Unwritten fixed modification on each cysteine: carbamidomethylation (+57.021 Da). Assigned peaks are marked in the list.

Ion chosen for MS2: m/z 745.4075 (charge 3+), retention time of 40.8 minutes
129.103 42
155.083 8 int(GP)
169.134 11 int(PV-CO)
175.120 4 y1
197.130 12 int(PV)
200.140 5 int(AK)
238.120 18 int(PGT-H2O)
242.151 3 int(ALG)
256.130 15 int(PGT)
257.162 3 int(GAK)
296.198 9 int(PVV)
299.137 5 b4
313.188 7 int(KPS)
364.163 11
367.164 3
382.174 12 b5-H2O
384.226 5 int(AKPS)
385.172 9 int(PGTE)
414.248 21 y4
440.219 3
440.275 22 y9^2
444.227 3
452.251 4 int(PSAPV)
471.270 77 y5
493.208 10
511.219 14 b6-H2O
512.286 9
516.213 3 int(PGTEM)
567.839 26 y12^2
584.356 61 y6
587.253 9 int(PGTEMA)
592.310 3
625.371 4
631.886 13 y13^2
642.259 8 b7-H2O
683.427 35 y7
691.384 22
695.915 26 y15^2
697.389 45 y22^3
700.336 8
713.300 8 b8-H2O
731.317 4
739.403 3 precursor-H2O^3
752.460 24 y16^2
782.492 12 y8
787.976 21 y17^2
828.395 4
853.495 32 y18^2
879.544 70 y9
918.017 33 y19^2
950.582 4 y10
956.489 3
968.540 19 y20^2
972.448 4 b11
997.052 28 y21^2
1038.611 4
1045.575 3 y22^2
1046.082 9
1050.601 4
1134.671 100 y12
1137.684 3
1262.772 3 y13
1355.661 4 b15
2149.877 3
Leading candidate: SGPGTEMALGAKPSAPVVLGPAAR
Confidence: high
Modified residues: none
Chemical formula: C97H164N28O30S
Bond coverage: 18 of 23
From protein: Signal-regulatory protein gamma (SIRPG, Q9P1W8)
Residues: 134-157
Species: Homo sapiens
Observed mass: 2233.201 Da

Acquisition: The material is from Homo sapiens. Cleavage enzyme: trypsin. Precursors were fragmented using HCD.